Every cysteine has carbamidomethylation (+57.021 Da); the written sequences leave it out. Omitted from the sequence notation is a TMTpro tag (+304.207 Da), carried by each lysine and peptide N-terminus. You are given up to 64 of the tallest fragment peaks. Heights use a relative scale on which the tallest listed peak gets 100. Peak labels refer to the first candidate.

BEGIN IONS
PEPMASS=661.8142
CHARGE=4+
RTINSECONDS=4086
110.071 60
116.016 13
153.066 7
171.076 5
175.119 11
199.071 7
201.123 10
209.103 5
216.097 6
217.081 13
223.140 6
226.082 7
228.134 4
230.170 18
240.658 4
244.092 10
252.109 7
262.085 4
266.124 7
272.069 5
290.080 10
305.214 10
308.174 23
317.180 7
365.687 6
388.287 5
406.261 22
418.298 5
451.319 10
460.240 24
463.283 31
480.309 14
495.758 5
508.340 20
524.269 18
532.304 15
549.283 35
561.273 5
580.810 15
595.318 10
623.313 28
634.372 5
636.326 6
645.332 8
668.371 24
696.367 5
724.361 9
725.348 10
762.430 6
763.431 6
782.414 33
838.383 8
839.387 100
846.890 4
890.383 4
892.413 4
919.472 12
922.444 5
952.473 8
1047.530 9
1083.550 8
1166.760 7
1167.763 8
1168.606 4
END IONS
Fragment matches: 839.387 -> b5+, 110.071 -> imm H, 782.414 -> y4+, 463.283 -> b2+, 623.313 -> b3+, 460.240 -> y5++, 668.371 -> y3+, 406.261 -> b1+, 508.340 -> y2+, 524.269 -> y7++, 580.810 -> y8++, 217.081 -> int. TD, 919.472 -> y5+, 244.092 -> int. NE, 725.348 -> y10++, 290.080 -> int. EC, 451.319 -> y1+, 595.318 -> a3+, 305.214 -> intact tag, 1047.530 -> y7+, 724.361 -> b4+, 645.332 -> y9++, 838.383 -> y12-NH3++, 952.473 -> b6+, 199.071 -> int. TD-H2O, 252.109 -> int. HN, 226.082 -> int. NE-H2O, 266.124 -> int. GAH, 636.326 -> y9-H2O++, 216.097 -> int. NE-CO, 696.367 -> a4+, 495.758 -> y6++, 272.069 -> int. EC-H2O, 209.103 -> int. AH, 262.085 -> int. CT, 846.890 -> y12++, 228.134 -> int. IN
Top hit: TGCTDINECEIGAHNCGK
Estimated confidence: near certain
Modifications: only the fixed ones | Precursor mass error: -2.3 ppm | Matched intensity: 70% | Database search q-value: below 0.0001 | Source protein: Fibrillin-1 (FBN1, P35555) | Protein positions: 1318-1335 | Neutral mass: 2643.228 Da | Residues whose order the peaks leave open: N7-E8

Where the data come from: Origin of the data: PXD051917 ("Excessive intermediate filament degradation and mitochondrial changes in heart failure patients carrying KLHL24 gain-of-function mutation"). The sample comes from Homo sapiens. The protease used was trypsin. Tandem mass spectra were obtained on Orbitrap Exploris 480 by means of HCD fragmentation.